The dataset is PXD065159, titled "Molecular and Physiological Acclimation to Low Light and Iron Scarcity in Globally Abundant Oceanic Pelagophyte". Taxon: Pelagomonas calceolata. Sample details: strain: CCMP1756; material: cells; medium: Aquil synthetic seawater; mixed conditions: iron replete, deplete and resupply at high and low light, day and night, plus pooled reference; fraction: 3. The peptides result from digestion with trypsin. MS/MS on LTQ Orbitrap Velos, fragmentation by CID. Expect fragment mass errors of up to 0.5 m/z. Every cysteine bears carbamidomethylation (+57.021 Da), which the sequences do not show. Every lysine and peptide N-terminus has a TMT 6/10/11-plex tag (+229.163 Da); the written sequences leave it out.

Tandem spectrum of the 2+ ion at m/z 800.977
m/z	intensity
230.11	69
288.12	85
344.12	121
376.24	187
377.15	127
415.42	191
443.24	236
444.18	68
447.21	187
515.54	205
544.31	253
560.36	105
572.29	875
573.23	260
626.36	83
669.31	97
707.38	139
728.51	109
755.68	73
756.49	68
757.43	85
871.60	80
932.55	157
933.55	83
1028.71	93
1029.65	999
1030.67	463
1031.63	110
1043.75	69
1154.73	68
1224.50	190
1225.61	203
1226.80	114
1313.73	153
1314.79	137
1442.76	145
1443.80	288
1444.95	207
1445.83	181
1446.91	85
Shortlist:
#1 GGVEPPQFLAK	0.99
Mods: only the fixed ones | Monoisotopic mass: 1599.9390 Da | Intensity explained: 65% | Bond coverage: 8 of 10 | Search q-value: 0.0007
What each peak is:
344.12 b2
376.24 y1
443.24 b3
444.18 b3 13C
447.21 y2
515.54 y7(2+)
544.31 a4
560.36 y3
572.29 b4
573.23 b4 13C
669.31 b5
707.38 y4
932.55 y6
933.55 y6 13C
1029.65 y7
1030.67 y7 13C
1154.73 b9
1225.61 b10
1226.80 b10 13C